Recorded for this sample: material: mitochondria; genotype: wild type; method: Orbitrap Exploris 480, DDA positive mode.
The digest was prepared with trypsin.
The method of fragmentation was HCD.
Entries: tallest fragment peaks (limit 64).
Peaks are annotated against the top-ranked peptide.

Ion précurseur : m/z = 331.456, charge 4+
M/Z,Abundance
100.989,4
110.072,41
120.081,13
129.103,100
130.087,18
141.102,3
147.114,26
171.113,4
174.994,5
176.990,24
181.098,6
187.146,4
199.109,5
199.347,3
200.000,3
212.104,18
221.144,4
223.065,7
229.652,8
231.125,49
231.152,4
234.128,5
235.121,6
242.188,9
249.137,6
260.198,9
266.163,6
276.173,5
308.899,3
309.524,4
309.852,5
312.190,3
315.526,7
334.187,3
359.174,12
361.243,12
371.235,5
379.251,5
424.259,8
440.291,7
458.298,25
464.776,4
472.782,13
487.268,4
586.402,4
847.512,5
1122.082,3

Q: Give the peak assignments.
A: 110.072 [Imm-H], 120.081 [Imm-F], 129.103 [y1-H2O], 130.087 [y1-NH3], 147.114 [y1], 221.144 [y4-NH3++], 229.652 [y4++], 242.188 [b2], 260.198 [y2], 315.526 [y8+++], 359.174 [PNF internal], 361.243 [y3], 379.251 [b3], 424.259 [y7++], 440.291 [y4-H2O], 458.298 [y4], 472.782 [y8++], 487.268 [PNFK internal], 586.402 [y5], 847.512 [y7]

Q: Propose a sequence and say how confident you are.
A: LKHPNFKPTLK (confidence 0.99)

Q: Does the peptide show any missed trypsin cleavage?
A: The peptide has 1, after K2.